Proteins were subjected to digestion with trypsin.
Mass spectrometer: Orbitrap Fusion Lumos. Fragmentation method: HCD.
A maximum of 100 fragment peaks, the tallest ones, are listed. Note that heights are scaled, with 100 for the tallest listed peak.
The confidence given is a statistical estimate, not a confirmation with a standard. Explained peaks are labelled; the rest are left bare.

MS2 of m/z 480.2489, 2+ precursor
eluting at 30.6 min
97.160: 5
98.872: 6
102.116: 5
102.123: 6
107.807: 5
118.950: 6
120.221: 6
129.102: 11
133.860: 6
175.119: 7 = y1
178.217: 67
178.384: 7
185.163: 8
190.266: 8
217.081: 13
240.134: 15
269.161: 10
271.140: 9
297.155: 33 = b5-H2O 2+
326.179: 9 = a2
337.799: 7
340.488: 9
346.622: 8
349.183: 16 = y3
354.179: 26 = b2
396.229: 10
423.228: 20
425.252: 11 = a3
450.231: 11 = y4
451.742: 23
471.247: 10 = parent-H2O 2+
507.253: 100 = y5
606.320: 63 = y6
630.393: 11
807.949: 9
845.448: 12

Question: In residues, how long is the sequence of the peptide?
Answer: Its length is 8 residues.

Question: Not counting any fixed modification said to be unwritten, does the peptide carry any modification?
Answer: Yes. To be listed: cyclisation to pyroglutamate on the N-terminus and a diglycine remnant of ubiquitin on K2.

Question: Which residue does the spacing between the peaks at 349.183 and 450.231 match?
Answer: Observed difference: 101.048. Matching residue: threonine (T). Residue mass: 101.048.

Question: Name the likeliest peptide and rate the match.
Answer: {"[-17.0265]-QK[+114.0429]VGTSSR": 0.99}

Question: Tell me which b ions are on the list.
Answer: b2.